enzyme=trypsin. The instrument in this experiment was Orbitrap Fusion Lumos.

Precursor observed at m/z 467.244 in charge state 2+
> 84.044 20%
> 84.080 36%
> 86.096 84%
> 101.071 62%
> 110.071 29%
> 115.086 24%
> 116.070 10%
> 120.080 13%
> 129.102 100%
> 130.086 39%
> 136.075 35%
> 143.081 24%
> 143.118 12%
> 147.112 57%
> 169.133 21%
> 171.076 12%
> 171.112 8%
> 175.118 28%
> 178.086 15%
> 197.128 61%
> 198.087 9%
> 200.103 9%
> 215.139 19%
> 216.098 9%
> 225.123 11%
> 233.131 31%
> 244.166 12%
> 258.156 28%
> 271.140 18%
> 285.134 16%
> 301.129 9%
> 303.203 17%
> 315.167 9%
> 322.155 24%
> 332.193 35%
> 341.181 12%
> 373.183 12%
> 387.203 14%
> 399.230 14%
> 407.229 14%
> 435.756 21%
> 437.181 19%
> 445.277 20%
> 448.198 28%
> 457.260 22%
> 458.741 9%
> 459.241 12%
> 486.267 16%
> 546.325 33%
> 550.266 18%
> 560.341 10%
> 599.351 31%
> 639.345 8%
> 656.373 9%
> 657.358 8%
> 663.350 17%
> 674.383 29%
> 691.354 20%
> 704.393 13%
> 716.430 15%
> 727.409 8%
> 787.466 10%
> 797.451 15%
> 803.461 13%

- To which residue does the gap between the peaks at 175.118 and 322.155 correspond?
  The match is methionine (M) with oxidation: gap 147.037, residue mass 147.035.

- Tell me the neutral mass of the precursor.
  Using (m/z − 1.00728) × 2, the mass is 932.473 Da.

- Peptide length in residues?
  The peptide is 8 residues long.

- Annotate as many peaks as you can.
  86.096 -> imm. L/I, 101.071 -> imm. Q, 599.351 -> y5-CH4SO, 258.156 -> y2-CH4SO, 175.118 -> y1, 143.081 -> b2, 115.086 -> a2, 322.155 -> y2, 84.044 -> imm. Q-NH3, 437.181 -> y3, 550.266 -> y4, 271.140 -> b3, 663.350 -> y5, 486.267 -> y4-CH4SO, 387.203 -> y6-H2O 2+, 373.183 -> y3-CH4SO, 727.409 -> y6-CH4SO

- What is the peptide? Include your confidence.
  AAQLIDM(ox)R, 99%
Probable co-eluting peptide: QSGLTLGQK [z=2] - 147.112 -> y1, 216.098 -> b2, 332.193 -> y3, 445.277 -> y4, 546.325 -> y5, 657.358 -> b7, 716.430 -> y7, 803.461 -> y8